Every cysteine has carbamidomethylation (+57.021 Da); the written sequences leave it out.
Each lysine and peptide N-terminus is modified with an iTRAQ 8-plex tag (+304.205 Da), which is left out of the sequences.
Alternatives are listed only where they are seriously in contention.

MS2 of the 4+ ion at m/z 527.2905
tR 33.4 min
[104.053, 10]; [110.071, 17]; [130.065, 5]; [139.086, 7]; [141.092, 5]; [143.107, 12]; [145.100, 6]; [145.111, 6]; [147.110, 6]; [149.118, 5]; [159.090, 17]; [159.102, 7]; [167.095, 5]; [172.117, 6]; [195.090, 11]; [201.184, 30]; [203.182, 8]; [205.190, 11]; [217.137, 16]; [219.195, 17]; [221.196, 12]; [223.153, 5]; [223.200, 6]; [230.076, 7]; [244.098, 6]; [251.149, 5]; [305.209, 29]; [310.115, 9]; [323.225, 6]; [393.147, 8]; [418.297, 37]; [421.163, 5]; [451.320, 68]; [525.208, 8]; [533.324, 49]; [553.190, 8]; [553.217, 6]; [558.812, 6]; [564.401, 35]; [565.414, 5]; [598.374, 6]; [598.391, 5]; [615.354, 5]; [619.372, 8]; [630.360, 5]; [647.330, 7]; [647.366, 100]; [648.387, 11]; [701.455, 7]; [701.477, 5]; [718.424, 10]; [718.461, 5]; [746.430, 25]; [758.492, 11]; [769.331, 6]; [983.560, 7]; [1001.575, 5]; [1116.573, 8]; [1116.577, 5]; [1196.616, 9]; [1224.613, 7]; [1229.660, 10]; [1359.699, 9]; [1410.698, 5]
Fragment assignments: 104.053: M immonium; 110.071: H immonium; 230.076: internal DN; 251.149: internal HI; 310.115: internal DGH; 418.297: b1; 451.320: y1; 533.324: b2; 558.812: y7^2; 564.401: y2; 615.354: y8^2; 619.372: a3; 647.366: b3; 701.455: y3; 746.430: b4; 758.492: y4; 983.560: y6-18; 1001.575: y6; 1116.577: y7; 1229.660: y8
Sequence: LDNVMLDQDGHIK
Match confidence: 99%
Modifications: only the fixed ones
Chemical formula: C77[13C]14H152N24[15N]2O28S
Theoretical neutral mass: 2105.1400 Da
Mass error: -3.4 ppm
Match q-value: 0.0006
Protein match: protein kinase C (PRKCQ, A0ABI7YZR1)
Protein positions: 512-524
Organism: Felis catus
Stretches of unproven order: Q8-D9

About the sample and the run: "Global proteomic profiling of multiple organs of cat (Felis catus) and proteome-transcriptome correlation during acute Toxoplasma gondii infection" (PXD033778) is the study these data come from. The sample derives from Felis catus. Conditions of this sample: time: 7 days post-infection. Digestion of the proteins employed trypsin. Recorded on TripleTOF 5600.